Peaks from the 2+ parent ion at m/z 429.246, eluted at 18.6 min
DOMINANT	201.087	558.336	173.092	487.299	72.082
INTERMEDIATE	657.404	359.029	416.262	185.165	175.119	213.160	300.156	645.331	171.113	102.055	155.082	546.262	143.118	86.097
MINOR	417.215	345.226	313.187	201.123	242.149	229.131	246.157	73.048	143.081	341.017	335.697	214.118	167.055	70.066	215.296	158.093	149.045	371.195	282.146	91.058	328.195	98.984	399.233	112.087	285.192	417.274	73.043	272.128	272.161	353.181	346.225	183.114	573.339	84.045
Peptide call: AEVAAAVAR
Probability: 99%
Modifications: none
Elemental formula: C36H64N12O12
Calculated mass: 856.4767 Da
Cleavages seen: 7 of 8
Measured neutral mass: 856.477 Da
Order taken from the database: A1-E2
Fragment matches: b2 = 201.087, y6 = 558.336, a2 = 173.092, y5 = 487.299, imm(V) = 72.082, y7 = 657.404, y4 = 416.262, y1 = 175.119, b3 = 300.156, int. VA = 171.113, imm(E) = 102.055, int. VA-28 = 143.118, y3 = 345.226, int. VAAA = 313.187, int. VAA = 242.149, y2-17 = 229.131, y2 = 246.157, int. AA = 143.081, int. AAA = 214.118, y1-17 = 158.093, b4 = 371.195, b3-18 = 282.146, y3-17 = 328.195, y4-17 = 399.233, imm(R-17) = 112.087, a3 = 272.161, b4-18 = 353.181, imm(E-18) = 84.045

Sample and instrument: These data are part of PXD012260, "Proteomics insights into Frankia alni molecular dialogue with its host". organism=Frankia alni ACN14a. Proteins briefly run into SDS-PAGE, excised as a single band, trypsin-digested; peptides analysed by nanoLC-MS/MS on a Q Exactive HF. Conditions of this sample: strain: ACN14a. Proteolysis: trypsin.